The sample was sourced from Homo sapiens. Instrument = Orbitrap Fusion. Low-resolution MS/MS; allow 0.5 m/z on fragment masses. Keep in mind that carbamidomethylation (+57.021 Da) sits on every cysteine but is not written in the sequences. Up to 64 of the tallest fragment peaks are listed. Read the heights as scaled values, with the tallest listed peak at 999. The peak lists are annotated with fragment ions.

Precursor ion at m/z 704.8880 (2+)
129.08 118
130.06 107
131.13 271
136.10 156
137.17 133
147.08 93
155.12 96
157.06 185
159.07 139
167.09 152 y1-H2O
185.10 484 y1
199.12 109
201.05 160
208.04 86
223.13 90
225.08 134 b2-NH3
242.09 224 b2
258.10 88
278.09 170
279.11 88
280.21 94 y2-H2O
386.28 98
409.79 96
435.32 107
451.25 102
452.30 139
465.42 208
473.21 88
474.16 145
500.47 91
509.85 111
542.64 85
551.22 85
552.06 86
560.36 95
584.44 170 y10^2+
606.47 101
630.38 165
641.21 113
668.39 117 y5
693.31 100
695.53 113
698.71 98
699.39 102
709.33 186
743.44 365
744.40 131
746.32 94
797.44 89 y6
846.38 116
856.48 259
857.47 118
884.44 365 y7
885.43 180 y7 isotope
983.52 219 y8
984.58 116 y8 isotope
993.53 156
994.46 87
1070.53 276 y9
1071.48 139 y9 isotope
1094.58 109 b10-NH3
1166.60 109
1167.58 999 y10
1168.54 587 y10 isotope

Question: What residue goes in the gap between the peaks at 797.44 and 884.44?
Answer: gap=87.00; residue=serine (S); residue mass=87.03

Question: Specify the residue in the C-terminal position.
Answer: Arginine [R].

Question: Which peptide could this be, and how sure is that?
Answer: LQPSVSEQELLR(+10.01)
Match probability: 0.99

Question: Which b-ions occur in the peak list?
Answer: b2.